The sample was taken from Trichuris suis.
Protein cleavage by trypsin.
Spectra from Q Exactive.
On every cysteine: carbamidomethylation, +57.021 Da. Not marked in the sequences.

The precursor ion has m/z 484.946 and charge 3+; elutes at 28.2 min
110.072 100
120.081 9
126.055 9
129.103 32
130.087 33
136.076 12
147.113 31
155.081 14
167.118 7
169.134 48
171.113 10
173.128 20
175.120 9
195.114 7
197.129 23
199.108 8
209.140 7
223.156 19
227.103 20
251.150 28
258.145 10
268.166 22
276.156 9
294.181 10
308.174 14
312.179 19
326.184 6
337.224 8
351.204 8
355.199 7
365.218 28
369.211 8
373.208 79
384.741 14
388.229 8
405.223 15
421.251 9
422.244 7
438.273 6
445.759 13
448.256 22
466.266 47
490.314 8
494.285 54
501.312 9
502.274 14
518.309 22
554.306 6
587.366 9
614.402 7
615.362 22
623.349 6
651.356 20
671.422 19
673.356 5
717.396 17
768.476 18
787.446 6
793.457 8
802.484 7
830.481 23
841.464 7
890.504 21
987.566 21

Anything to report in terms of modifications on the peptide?
None to report.

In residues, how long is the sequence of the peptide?
14 residues long.

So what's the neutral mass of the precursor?
Take the m/z, subtract 1.00728, multiply what remains by 3, and you get 1451.816 Da.

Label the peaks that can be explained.
147.113: y1
276.156: y2
373.208: y3
623.349: y5
312.179: y5(2+)
793.457: y7
890.504: y8
445.759: y8(2+)
987.566: y9
494.285: y9(2+)
195.114: b2
294.181: b3
365.218: b4
466.266: b5
717.396: b8
830.481: b9
129.103: y1-18
130.087: y1-17
258.145: y2-18
355.199: y3-18
388.229: y7-18(2+)
448.256: b5-18
167.118: a2
337.224: a4
438.273: a5
802.484: a9
155.081: internal PG
169.134: internal PV-28
171.113: internal VA
197.129: internal PV
199.108: internal TP
223.156: internal IH-28
227.103: internal PE
251.150: internal IH
268.166: internal PVA
308.174: internal GIH
369.211: internal PVAT
405.223: internal PGIH
502.274: internal PPGIH
518.309: internal PGIHI
615.362: internal PPGIHI
110.072: H immonium

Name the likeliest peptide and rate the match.
PPVATPPGIHIPEK
Confidence in the match: very high

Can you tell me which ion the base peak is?
The ion H immonium gives the peak at m/z 110.072; it corresponds to the immonium ion of histidine.

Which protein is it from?
Uncharacterized protein (M513_10152, A0A085LVK4), residues 232 to 245 (shared; other genes: 1).